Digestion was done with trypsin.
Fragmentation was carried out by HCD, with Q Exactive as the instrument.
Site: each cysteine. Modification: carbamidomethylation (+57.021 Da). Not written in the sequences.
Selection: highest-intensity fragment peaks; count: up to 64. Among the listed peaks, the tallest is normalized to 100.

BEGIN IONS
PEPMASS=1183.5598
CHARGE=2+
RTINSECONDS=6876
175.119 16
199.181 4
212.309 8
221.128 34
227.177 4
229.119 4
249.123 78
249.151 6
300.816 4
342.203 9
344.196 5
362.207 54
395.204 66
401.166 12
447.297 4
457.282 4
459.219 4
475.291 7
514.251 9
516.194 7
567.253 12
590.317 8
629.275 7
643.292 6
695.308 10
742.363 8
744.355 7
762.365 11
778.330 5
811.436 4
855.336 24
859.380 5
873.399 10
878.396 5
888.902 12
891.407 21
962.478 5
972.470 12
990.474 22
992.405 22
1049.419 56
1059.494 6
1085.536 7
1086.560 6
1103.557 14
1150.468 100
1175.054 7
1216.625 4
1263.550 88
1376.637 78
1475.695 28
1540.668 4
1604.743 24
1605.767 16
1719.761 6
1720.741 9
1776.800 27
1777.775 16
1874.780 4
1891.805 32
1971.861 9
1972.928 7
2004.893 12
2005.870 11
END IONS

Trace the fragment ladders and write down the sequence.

Precursor: m/z 1183.5598; charge: 2+; neutral mass: 2365.105 Da.

The y ions, taken from the C-terminus, build up from water plus a proton (19.018):
y1 175.119: +156.101 = R
y3 395.204: +220.085 = perhaps G + Y (order unknown)
y5 567.253: +172.049 = perhaps D + G (order unknown)
y6 695.308: +128.055 = Q
y7 855.336: +160.028 = C(+57.02)
y8 992.405: +137.069 = H
y9 1049.419: +57.014 = G
y10 1150.468: +101.049 = T
y11 1263.550: +113.082 = L/I
y12 1376.637: +113.087 = L/I
y13 1475.695: +99.058 = V
y14 1604.743: +129.048 = E
y15 1719.761: +115.018 = D
y16 1776.800: +57.039 = G
y18 2004.893: +228.093 = perhaps D + L/I, or E + V, or M + P, or N + N (order unknown)
Step from the final y ion to the whole peptide (MH+): 361.22 = an unread stretch

b ions read from the N-terminal end; the starting point is a proton (1.007):
b2 249.123: +248.116 = perhaps F + T (order unknown)
b3 362.207: +113.084 = L/I
b4 475.291: +113.084 = L/I
b5 590.317: +115.026 = D
b7 762.365: +172.048 = perhaps D + G (order unknown)
b8 891.407: +129.042 = E
b9 990.474: +99.067 = V
b10 1103.557: +113.083 = L/I

That gives [gap 248.116]LLDGDEVLLTGHCQ[gap 172.049][gap 220.085]R; these steps do not settle the rest. Read L as L or I.

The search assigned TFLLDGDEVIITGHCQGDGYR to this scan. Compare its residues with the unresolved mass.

The gap of 248.116 is TF, calculated 248.116.
The gap of 172.049 is GD, calculated 172.048.
The gap of 220.085 is GY, calculated 220.085.
Peptide mass: 2365.101 Da (calculated).

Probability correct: 99%
Matched peaks:
y1	175.119
int LL-CO	199.181
a2	221.128
int LL	227.177
int LD	229.119
b2	249.123
int LLD	342.203
b3-H2O	344.196
b3	362.207
y3	395.204
int LDGD	401.166
a4	447.297
b4-H2O	457.282
b4	475.291
y5	567.253
b5	590.317
y6	695.308
b7-H2O	744.355
b7	762.365
y7	855.336
b8-H2O	873.399
y16 2+	888.902
b8	891.407
a9	962.478
b9-H2O	972.470
b9	990.474
y8	992.405
y9	1049.419
y19 2+	1059.494
b10-H2O	1085.536
b10	1103.557
y10	1150.468
prec-NH3 2+	1175.054
y11	1263.550
y12	1376.637
y13	1475.695
y14	1604.743
y15	1719.761
y16	1776.800
y17-NH3	1874.780
y17	1891.805
y18	2004.893